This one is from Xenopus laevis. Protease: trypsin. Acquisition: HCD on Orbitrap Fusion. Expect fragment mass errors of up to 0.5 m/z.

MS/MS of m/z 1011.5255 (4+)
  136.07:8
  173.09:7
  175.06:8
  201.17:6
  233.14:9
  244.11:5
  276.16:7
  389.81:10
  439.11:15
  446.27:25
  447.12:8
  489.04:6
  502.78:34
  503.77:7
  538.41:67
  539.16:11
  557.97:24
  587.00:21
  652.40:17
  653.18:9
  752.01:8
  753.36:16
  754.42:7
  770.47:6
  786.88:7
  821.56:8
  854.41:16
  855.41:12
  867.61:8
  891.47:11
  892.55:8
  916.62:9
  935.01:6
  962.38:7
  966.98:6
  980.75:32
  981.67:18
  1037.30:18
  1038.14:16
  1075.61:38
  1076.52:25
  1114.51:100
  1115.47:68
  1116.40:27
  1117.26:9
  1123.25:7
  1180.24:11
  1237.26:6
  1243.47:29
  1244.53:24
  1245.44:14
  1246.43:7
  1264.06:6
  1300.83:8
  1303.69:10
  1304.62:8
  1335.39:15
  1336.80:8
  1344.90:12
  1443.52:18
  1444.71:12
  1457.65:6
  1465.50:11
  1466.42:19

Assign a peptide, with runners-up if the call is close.
- HGIRNSLLLAPMPTASTAQILGNNESIEPYTSNIYTR: 0.99

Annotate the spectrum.
y1 +R 175.06; y2 +T 276.16; y3 +Y 439.11; y6 +SNI 753.36; y7 +T 854.41; y9 +PY 1114.51; y9 2+ 557.97; y10 +E 1243.47; b7 2+ 389.81; b8 +L 891.47; b9 2+ +L 502.78; b10 +A 1075.61; b10 2+ 538.41; b11 2+ +P 587.00; b12 +M 1303.69; b12 2+ 652.40; b18 2+ 916.62; b19 2+ +Q 980.75; b20 2+ +I 1037.30; b25 2+ 1300.83; b28 2+ +SIE 1465.50; b26-H2O 2+ 1335.39; b4-H2O or b8 2+ 446.27; Imm-Y 136.07; y6 13C 754.42; b10 13C 1076.52; y9 13C 1115.47; y10 13C 1244.53; b12 13C 1304.62

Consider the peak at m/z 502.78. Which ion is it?
You are looking at b9 2+ at m/z 502.78, which corresponds to the first 9 residues (HGIRNSLLL), charge 2+.

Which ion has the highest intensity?
The peak at m/z 1114.51 is y9: the last 9 residues (PYTSNIYTR), charge 1+.